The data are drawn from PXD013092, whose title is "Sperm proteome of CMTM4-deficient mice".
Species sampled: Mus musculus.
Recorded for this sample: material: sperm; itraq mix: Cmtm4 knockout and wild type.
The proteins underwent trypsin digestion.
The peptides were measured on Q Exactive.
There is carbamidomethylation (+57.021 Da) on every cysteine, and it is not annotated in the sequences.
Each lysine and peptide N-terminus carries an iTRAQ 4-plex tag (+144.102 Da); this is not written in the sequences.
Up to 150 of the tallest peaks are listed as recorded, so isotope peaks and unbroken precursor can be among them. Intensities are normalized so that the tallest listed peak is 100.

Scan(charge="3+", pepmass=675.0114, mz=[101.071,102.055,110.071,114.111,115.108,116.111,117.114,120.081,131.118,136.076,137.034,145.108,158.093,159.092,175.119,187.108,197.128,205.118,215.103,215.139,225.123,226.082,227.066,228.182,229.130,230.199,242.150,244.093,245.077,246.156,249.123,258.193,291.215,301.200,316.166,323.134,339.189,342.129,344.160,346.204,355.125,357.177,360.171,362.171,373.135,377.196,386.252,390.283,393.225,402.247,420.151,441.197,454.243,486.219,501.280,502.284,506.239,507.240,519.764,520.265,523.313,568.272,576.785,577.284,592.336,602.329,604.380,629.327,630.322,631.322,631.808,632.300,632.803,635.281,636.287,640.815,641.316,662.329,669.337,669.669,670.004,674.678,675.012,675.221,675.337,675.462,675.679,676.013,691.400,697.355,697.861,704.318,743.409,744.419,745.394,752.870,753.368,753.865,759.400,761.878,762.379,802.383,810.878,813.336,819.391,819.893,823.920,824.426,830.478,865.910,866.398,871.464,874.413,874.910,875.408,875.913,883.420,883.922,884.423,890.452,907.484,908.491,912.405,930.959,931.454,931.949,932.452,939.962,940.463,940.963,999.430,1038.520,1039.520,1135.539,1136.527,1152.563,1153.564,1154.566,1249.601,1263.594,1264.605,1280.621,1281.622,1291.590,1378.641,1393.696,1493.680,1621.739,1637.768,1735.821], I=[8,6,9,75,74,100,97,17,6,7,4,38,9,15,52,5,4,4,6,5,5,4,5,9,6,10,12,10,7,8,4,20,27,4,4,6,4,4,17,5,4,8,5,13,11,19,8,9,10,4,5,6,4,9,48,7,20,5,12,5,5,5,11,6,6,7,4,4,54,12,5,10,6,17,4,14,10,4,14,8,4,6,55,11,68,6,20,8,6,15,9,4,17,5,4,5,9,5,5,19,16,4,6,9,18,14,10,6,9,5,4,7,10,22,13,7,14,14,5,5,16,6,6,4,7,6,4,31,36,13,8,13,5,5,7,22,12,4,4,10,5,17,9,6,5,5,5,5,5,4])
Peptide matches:
1. LQDEIQNMKEEMAR - secure, 99%
Modified residues: only the fixed ones
Formula: C78[13C]6H143N23[15N]2O28S2
Calculated monoisotopic mass: 2022.0118 Da
Explained intensity: 70%
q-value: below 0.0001
Species: Mus musculus
Precursor neutral mass: 2022.012 Da
Ion assignments: {"101.07": "immonium Q", "102.06": "immonium E", "114.11": "tag reporter", "115.11": "tag reporter", "116.11": "tag reporter", "117.11": "tag reporter", "145.11": "cleaved tag", "158.09": "y1-NH3+", "175.12": "y1+", "227.07": "int DE-H2O", "229.13": "y2-NH3+", "230.20": "a1+", "242.15": "int IQ", "244.09": "int QD", "245.08": "int DE", "246.16": "y2+", "258.19": "b1+", "355.13": "int QDE-H2O", "360.17": "y3-NH3+", "373.14": "int QDE", "377.20": "y3+", "386.25": "b2+", "402.25": "int KE", "454.24": "y6++", "486.22": "int QDEI", "501.28": "b3+", "502.28": "b3+ 13C", "506.24": "y4+", "507.24": "y4+ 13C", "519.76": "y7++", "520.27": "y7++ 13C", "568.27": "y8-NH3++", "576.79": "y8++", "577.28": "y8++ 13C", "602.33": "a4+", "630.32": "b4+", "631.32": "b4+ 13C", "631.81": "y9-H2O++", "632.30": "y9-NH3++", "632.80": "y9-NH3++ 13C", "635.28": "y5+", "636.29": "y5+ 13C", "640.82": "y9++", "641.32": "y9++ 13C", "662.33": "int MKEE", "669.34": "precursor-NH3+++", "669.67": "precursor-NH3+++ 13C", "670.00": "precursor-NH3+++ 13C2", "675.01": "precursor+++", "697.36": "y10++", "697.86": "y10++ 13C", "743.41": "b5+", "744.42": "b5+ 13C", "752.87": "y11-H2O++", "753.37": "y11-NH3++", "753.87": "y11-NH3++ 13C", "759.40": "b10++", "761.88": "y11++", "762.38": "y11++ 13C", "810.88": "y12-NH3++", "819.39": "y12++", "819.89": "y12++ 13C", "823.92": "b11++", "824.43": "b11++ 13C", "871.46": "b6+", "874.41": "y13-H2O++", "874.91": "y13-NH3++", "875.41": "y13-NH3++ 13C", "875.91": "y13-NH3++ 13C2", "883.42": "y13++", "883.92": "y13++ 13C", "884.42": "y13++ 13C2", "890.45": "y6-NH3+", "907.48": "y6+", "908.49": "y6+ 13C", "1038.52": "y7+", "1039.52": "y7+ 13C", "1135.54": "y8-NH3+", "1152.56": "y8+", "1153.56": "y8+ 13C", "1154.57": "y8+ 13C2", "1263.59": "y9-NH3+", "1264.61": "y9-NH3+ 13C", "1280.62": "y9+", "1281.62": "y9+ 13C", "1393.70": "y10+", "1637.77": "y12+"}